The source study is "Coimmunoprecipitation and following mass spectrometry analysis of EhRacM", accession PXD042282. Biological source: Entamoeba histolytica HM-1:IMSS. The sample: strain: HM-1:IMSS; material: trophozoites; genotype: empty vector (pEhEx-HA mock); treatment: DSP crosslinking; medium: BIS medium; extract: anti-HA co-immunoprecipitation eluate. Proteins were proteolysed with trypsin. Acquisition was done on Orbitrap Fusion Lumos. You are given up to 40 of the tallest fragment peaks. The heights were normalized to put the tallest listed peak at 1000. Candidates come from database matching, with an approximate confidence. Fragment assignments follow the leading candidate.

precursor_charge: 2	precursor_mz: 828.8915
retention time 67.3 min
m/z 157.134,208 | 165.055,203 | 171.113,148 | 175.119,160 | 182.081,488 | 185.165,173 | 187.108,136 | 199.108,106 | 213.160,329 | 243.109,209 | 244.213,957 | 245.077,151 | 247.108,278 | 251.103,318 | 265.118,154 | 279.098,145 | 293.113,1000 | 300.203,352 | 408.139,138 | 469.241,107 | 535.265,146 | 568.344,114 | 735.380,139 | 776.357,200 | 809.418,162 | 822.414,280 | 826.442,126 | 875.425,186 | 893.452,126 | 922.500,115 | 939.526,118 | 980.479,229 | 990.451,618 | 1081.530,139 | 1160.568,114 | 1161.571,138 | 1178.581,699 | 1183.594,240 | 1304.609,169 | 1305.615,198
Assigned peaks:
- 293.113: y2-H2O
- 182.081: y1
- 213.160: b2
- 1183.594: b11
- 185.165: a2
- 809.418: b8-NH3
- 408.139: int EDY
- 826.442: b8
- 939.526: b9
- 922.500: b9-NH3
- 568.344: b5
Possible identities:
#1 VLLNQNSGIEDYEY [0.90]
Molecular formula: C73H109N17O27; Theoretical neutral mass: 1655.7679 Da; Error: +0.3 ppm; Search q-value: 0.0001